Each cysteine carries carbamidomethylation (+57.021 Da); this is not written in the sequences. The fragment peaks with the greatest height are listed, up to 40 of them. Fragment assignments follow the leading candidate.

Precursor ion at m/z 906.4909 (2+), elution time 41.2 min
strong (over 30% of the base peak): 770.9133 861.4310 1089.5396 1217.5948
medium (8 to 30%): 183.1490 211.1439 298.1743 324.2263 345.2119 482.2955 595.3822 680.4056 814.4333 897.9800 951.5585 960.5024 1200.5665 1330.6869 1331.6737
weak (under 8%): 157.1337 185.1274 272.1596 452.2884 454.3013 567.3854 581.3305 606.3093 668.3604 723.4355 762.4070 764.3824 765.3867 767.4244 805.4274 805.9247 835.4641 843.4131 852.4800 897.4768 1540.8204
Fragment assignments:
157.1337: a2
183.1490: int PL-CO
185.1274: b2
211.1439: int PL
272.1596: b3
298.1743: int LSP
324.2263: int PLL
345.2119: y3
452.2884: int PLLQ
454.3013: a5
482.2955: b5
567.3854: a6
581.3305: int PLLQE
595.3822: b6
606.3093: y6
723.4355: b7
762.4070: y15-NH3^2
764.3824: y8
770.9133: y15^2
805.4274: y16-H2O^2
805.9247: y16-NH3^2
814.4333: y16^2
835.4641: b8-NH3
843.4131: y9-H2O
852.4800: b8
861.4310: y9
897.4768: prec-H2O^2
897.9800: prec-NH3^2
951.5585: b9
960.5024: y10
1089.5396: y11
1200.5665: y12-NH3
1217.5948: y12
1330.6869: y13
1540.8204: y15
Proposed peptide: ALSPLLQEVPSASSSPTK (near certain)
Molecular formula: C79H134N20O28 | Measured neutral mass: 1810.967 Da | Residues whose order the peaks leave open: A1-L2, P4-L5, S11-A12, P16-K18

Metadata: Sample details: run type: standard. Fragmentation was done with HCD. No biological sample was used; the peptides were synthesised.